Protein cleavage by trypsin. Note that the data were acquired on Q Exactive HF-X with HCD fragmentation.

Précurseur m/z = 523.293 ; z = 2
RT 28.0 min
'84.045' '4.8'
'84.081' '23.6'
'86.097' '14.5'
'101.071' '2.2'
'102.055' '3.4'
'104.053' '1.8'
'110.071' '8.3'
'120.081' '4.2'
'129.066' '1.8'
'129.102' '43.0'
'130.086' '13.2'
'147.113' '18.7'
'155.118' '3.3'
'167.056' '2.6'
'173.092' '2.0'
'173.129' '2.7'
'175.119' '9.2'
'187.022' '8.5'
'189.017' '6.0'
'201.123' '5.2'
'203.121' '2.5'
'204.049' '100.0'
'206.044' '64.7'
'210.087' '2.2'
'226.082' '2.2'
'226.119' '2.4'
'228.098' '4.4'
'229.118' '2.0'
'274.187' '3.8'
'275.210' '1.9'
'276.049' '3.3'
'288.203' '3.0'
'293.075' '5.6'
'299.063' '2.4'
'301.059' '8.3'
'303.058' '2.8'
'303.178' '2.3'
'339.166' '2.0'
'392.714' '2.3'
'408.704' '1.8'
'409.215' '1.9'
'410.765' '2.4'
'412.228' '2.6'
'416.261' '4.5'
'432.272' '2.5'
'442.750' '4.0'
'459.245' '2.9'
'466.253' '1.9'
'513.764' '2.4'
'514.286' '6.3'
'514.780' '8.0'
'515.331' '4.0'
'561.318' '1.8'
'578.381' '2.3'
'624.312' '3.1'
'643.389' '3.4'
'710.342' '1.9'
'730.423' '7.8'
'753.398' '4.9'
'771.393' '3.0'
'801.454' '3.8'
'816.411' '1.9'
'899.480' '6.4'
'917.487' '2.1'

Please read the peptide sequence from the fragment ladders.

With m/z 523.293 and charge 2+, the precursor has a neutral mass of 1044.571 Da.

y ions, from the C-terminus, starting at water plus a proton (19.018):
y1 147.113: +128.095 = K
y2 275.210: +128.097 = K
y4 578.381: +303.171 = maybe F + R; order not shown
Step from the last y ion to MH+: 467.20 = an unassigned stretch

b series, read from the N-terminus, starting from a proton (1.007):
b ion 226.082: +225.075 = an unassigned stretch
b ion 339.166: +113.084 = L/I
b ion 624.312: +285.146 = maybe E + R, or V + W; order not shown
b ion 771.393: +147.081 = F
b ion 899.480: +128.087 = K
MH+ - H2O - last b ion: 128.09 = K

Joining the ladders at b 339.166 and y 578.381: 129.04 = E
Joining the ladders at b 624.312 and y 578.381: 156.11 = R

Combined: [225.075]LERFKK. These steps give only the mass of each gap. Leu and Ile weigh the same, so both are written L.

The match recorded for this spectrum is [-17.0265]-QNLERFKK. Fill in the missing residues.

[-17.0265]-QN accounts for the 225.075 gap (calc. 225.075).
Calculated mass 1044.572 Da; observed 1044.571 Da.

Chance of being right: 99%
Identified fragments:
84.05 a1
84.08 imm(K-NH3)
86.10 imm(L/I)
101.07 imm(Q)
102.06 imm(E)
120.08 imm(F)
129.10 y1-H2O
130.09 y1-NH3
147.11 y1
226.08 b2
275.21 y2
339.17 b3
514.29 parent-H2O²⁺
514.78 parent-NH3²⁺
578.38 y4
624.31 b5
771.39 b6
899.48 b7